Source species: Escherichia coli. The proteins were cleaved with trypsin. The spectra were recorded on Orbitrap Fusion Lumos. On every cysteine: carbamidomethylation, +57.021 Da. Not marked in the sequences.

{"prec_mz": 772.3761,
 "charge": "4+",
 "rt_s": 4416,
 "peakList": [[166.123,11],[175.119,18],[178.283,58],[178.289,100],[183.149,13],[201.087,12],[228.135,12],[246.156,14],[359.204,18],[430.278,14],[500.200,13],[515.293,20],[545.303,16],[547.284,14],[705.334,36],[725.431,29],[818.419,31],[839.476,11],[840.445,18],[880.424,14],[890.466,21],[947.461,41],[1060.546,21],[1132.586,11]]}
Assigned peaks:
  175.119 y1+
  246.156 y2+
  430.278 y4+
  545.303 y5+
  705.334 y6+
  818.419 y7+
  947.461 y8+
  1060.546 y9+
  840.445 b8+
  500.200 int. PDTGE
Rank 1: LGVDIDNLLCSQPDTGEQALEICDALAR [90%]
Mods: only the fixed ones | Calculated mass: 3085.4696 Da | Mass error: +1.8 ppm | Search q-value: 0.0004 | Source protein: Protein RecA (recA, P0A7G8) | Organism: Escherichia coli | Observed mass: 3085.475 Da